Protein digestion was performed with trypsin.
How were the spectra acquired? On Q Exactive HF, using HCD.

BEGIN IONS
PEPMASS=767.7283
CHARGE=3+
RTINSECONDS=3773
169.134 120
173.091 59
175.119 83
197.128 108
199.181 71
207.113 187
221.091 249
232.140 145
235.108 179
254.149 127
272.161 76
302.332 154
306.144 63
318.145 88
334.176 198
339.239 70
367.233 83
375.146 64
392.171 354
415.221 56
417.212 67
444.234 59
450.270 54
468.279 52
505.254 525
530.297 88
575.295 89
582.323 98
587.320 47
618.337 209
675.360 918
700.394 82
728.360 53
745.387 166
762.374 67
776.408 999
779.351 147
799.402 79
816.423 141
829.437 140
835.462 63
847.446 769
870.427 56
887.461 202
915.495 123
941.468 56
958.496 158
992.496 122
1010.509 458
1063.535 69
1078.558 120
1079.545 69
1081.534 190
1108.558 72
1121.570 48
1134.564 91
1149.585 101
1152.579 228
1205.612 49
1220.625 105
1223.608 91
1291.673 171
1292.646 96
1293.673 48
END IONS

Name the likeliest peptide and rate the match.
YGIPVGLTNYAAAYATGLLC[Carbamidomethyl]GR - 99%

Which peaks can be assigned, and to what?
169.13 -> int(PV-CO); 173.09 -> int(AT); 175.12 -> y1; 197.13 -> int(PV); 207.11 -> int(YA-CO); 221.09 -> b2; 232.14 -> y2; 235.11 -> int(YA); 254.15 -> int(PVG); 272.16 -> int(GLT); 306.14 -> int(YAA); 334.18 -> b3; 367.23 -> int(GIPV); 375.15 -> y3-NH3; 392.17 -> y3; 415.22 -> y8-H2O++; 468.28 -> int(PVGLT); 505.25 -> y4; 530.30 -> b5; 582.32 -> int(PVGLTN); 587.32 -> b6; 618.34 -> y5; 675.36 -> y6; 700.39 -> b7; 776.41 -> y7; 829.44 -> y8-H2O; 847.45 -> y8; 915.50 -> b9; 992.50 -> y9-H2O; 1010.51 -> y9; 1063.54 -> y10-H2O; 1078.56 -> b10; 1081.53 -> y10; 1134.56 -> y11-H2O; 1149.59 -> b11; 1152.58 -> y11; 1205.61 -> y12-H2O; 1220.63 -> b12; 1223.61 -> y12; 1291.67 -> b13

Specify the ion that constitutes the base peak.
m/z 776.408 = y7; the last 7 residues (TGLLCGR), charge 1+.